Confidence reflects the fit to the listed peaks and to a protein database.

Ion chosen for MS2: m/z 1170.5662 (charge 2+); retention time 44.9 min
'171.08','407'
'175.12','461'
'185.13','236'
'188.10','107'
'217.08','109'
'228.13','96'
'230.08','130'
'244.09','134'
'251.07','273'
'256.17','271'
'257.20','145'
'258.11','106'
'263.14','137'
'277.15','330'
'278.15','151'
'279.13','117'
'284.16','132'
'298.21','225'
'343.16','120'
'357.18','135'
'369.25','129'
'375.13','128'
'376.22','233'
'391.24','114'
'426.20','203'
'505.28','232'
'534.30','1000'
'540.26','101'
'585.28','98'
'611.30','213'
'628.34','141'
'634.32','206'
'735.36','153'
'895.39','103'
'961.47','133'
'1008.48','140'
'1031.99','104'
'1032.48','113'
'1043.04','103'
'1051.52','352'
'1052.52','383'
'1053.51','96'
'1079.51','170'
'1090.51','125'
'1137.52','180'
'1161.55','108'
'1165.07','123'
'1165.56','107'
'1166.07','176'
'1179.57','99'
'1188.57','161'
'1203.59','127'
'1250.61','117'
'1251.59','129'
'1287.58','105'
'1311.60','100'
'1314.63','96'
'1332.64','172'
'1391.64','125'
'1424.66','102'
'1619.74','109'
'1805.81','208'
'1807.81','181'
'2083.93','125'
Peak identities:
y4	505.28
y5	634.32
y15	1807.81
b9	1137.52
y11	1332.64
b6	735.36
y2	278.15
b2	257.20
b8	1008.48
internal-LEN	357.18
y8	961.47
y10	1203.59
y9	1090.51
y17	2083.93
internal-NVE	343.16
b10	1250.61
y3	391.24
precursor-H2O++	1161.55
b17++	1031.99
b7	895.39
y11-H2O	1314.63
Rank 1: KKFESDC[Carbamidomethyl]IELENNVENLMK (confident, 99%)
Mods: carbamidomethylation on C7
Explained intensity: 26%
Observed mass: 2339.118 Da
Stretches of unproven order: F3-E4, S5-D6, N12-V14, M18-K19

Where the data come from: Recorded for this sample: organism: Heteractis magnifica; material: tentacle tissue. Digestion: trypsin. Recorded with HCD fragmentation (instrument: Q Exactive).